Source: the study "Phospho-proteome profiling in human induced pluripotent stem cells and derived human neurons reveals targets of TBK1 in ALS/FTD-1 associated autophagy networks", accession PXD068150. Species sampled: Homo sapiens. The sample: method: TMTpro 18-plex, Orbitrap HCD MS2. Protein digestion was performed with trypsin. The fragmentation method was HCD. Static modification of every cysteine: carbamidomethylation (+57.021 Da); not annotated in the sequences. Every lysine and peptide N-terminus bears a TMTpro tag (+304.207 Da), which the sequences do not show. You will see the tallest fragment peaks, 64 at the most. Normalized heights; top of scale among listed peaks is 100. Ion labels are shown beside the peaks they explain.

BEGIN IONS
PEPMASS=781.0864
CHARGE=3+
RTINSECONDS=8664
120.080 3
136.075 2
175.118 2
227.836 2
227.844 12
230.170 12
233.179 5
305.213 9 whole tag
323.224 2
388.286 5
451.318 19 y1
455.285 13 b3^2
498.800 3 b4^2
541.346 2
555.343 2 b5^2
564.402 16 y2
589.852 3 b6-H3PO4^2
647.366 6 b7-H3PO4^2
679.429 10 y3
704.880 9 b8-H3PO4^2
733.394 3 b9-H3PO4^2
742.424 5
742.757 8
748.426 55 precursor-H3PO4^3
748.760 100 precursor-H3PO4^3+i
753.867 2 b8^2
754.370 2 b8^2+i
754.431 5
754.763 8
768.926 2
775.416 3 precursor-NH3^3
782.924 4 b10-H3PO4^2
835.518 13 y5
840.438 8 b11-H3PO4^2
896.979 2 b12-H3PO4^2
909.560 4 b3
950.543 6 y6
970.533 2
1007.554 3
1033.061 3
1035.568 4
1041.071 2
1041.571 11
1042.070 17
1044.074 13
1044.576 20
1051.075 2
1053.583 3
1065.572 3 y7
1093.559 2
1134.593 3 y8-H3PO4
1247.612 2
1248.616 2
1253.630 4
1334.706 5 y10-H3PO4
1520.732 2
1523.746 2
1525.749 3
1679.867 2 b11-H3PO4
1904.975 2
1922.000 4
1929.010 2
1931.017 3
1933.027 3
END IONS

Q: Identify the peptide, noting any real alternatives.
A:
1) GKDSLS[+79.9663]DDGVDLK (98%)

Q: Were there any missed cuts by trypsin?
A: Missed sites: 1, after K2.

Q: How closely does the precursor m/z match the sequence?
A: Theoretical m/z 781.0871; mass error -0.9 ppm.